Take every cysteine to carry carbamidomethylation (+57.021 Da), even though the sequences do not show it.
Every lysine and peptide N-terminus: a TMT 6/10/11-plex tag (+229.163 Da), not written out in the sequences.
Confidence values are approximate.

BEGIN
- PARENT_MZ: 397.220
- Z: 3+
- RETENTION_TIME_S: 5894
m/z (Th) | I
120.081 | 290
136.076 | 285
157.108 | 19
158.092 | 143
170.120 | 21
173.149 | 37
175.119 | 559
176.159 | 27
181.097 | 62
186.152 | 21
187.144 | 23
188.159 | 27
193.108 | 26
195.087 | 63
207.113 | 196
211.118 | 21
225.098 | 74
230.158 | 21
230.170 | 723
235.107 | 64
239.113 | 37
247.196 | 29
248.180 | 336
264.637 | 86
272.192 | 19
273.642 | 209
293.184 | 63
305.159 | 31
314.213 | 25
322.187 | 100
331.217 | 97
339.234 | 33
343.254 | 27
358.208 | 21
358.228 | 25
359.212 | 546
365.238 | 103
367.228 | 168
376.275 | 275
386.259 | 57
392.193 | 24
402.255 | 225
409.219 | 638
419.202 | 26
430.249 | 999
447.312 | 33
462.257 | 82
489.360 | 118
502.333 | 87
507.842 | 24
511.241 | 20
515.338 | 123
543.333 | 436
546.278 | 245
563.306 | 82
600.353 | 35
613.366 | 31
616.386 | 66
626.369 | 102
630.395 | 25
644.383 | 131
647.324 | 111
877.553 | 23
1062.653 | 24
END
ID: EALTHSFR, probability 90%
Formula: C50[13C]4H85N14[15N]O15
Calculated mass: 1188.6454 Da
Bonds covered: 7 of 7
Fragment ions: 175.12 = y1, 322.19 = y2, 409.22 = y3, 546.28 = y4, 273.64 = y4^2+, 647.32 = y5, 359.21 = b1, 430.25 = b2, 543.33 = b3, 644.38 = b4, 157.11 = y1-H2O, 158.09 = y1-NH3, 305.16 = y2-NH3, 392.19 = y3-NH3, 264.64 = y4-H2O^2+, 626.37 = b4-H2O, 331.22 = a1, 402.26 = a2, 515.34 = a3, 616.39 = a4, 207.11 = int. SF-CO, 211.12 = int. TH-CO, 225.10 = int. HS, 235.11 = int. SF, 239.11 = int. TH, 120.08 = Imm-F, 230.17 = whole tag

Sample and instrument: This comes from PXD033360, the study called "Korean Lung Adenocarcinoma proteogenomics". Origin (species): Homo sapiens. Conditions of this sample: material: lung tissue; clinical group: never-smoker lung adenocarcinoma without EGFR or ALK alteration; extract: tryptic peptides, high-pH reversed-phase fraction, global proteome; fraction: 18. Proteolysis was carried out with trypsin. Setup: Q Exactive, HCD.